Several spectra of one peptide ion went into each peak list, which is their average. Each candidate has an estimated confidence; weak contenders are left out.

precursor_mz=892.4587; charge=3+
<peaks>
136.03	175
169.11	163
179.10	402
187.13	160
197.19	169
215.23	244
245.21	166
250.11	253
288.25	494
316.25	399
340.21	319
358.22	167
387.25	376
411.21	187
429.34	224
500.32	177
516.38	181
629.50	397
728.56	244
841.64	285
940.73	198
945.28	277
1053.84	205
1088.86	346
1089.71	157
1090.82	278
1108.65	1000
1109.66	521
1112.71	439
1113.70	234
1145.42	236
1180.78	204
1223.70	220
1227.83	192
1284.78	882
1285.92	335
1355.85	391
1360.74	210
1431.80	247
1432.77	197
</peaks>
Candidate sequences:
1. APFALAAEFNLVAHDPSSSPAFFLR - 90%
PTMs: none; Elemental formula: C126H183N31O34; Calculated monoisotopic mass: 2674.3544 Da; Explained intensity: 40%; Bond coverage: 9 of 24; Order taken from the database: A1-P2, A6-V12, P16-F23, L24-R25
Marked peaks:
<peaks>
136.03	175 ?
169.11	163 b2
179.10	402 ?
187.13	160 ?
197.19	169 ?
215.23	244 ?
245.21	166 ?
250.11	253 ?
288.25	494 y2
316.25	399 b3
340.21	319 ?
358.22	167 ?
387.25	376 b4
411.21	187 ?
429.34	224 ?
500.32	177 b5
516.38	181 ?
629.50	397 ?
728.56	244 ?
841.64	285 ?
940.73	198 ?
945.28	277 ?
1053.84	205 ?
1088.86	346 y20++
1089.71	157 ?
1090.82	278 ?
1108.65	1000 y10
1109.66	521 y10 M+1
1112.71	439 ?
1113.70	234 ?
1145.42	236 y21++
1180.78	204 y22++
1223.70	220 y11
1227.83	192 ?
1284.78	882 ?
1285.92	335 ?
1355.85	391 ?
1360.74	210 y12
1431.80	247 y13
1432.77	197 y13 M+1
</peaks>

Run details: Biological source: Zea mays. Precursor fragmentation: HCD. Fragment m/z values are accurate only to about 0.5.